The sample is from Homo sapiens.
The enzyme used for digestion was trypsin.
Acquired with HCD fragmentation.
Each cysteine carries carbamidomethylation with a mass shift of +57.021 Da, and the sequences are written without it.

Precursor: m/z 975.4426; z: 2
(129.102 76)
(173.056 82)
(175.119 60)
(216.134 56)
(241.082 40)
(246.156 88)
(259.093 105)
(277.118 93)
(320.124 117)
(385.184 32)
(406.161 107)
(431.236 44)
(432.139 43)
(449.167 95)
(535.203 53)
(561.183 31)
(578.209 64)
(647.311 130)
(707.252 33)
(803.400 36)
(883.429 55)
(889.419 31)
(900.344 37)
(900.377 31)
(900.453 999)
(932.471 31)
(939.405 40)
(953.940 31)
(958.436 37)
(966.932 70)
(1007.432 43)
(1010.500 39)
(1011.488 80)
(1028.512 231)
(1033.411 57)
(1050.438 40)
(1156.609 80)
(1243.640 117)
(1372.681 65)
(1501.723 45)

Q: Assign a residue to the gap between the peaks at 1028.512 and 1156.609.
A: A gap of 128.097 fits lysine (K), residue mass 128.095.

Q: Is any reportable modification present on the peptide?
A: Yes, the peptide is modified: carbamylation on the N-terminus.

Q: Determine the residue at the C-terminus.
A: Arginine (R)

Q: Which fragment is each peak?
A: [(175.12, "y1"), (431.24, "y3"), (647.31, "y5"), (803.40, "y7"), (900.45, "y8"), (1028.51, "y9"), (1156.61, "y10"), (1243.64, "y11"), (1372.68, "y12"), (1501.72, "y13"), (889.42, "y15²⁺"), (173.06, "b1"), (320.12, "b2"), (449.17, "b3"), (578.21, "b4"), (707.25, "b5"), (1050.44, "b8"), (883.43, "y8-NH3"), (1010.50, "y9-H2O"), (1011.49, "y9-NH3"), (1033.41, "b8-NH3"), (966.93, "prec-NH3²⁺"), (216.13, "int. SK"), (241.08, "int. EE-H2O"), (259.09, "int. EE"), (277.12, "int. FE"), (406.16, "int. FEE"), (535.20, "int. FEEE")]

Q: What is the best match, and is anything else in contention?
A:
1. [+43.0058]-EFEEESKQPGVSEQQR (confident)